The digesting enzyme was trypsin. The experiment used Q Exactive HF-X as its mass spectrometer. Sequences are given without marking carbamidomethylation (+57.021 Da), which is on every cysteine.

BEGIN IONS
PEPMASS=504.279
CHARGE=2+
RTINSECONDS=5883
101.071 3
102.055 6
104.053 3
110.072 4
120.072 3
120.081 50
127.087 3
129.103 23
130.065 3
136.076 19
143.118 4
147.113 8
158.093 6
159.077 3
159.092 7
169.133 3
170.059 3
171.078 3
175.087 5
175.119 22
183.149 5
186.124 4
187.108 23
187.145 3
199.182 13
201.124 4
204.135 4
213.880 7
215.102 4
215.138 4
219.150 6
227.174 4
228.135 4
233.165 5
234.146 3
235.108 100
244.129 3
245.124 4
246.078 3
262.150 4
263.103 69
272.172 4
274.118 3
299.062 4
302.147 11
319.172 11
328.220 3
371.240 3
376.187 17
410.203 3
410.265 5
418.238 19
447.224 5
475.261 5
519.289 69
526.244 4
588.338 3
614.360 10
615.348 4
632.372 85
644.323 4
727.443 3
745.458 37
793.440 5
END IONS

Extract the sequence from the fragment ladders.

The precursor appears at m/z 504.279 with charge 2+; its neutral mass is 1006.543 Da.

The y series is read from the C-terminus and starts from water plus a proton (19.018):
y1 175.119: +156.101 = R
y2 262.150: +87.031 = S
y3 319.172: +57.022 = G
y4 418.238: +99.066 = V
y5 519.289: +101.051 = T
y6 632.372: +113.083 = L/I
y7 745.458: +113.086 = L/I
Gap between the last y ion and the whole peptide (MH+): 262.09 = a gap that could be D + F, or M + M

b-ion series, N-terminus onward, starting at 1.007 (a proton):
b2 263.103: +262.096 = a gap that could be D + F, or M + M
b3 376.187: +113.084 = L/I

What the steps support is {262.096}LLTVGSR; they leave the rest open. Each L may be isoleucine.

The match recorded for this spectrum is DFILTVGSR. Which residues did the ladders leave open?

DF accounts for the 262.096 gap (calc. 262.095).
Peptide mass: 1006.545 Da (calculated).

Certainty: confident, 99%
Peak annotations:
120.081 → immonium F
158.093 → y1-NH3
175.119 → y1
187.145 → int(LT-CO)
199.182 → int(IL-CO)
201.124 → int(TV)
215.138 → int(LT)
227.174 → int(IL)
235.108 → a2
244.129 → int(VGS)
245.124 → y2-NH3
262.150 → y2
263.103 → b2
302.147 → y3-NH3
319.172 → y3
328.220 → int(ILT)
376.187 → b3
418.238 → y4
519.289 → y5
614.360 → y6-H2O
615.348 → y6-NH3
632.372 → y6
727.443 → y7-H2O
745.458 → y7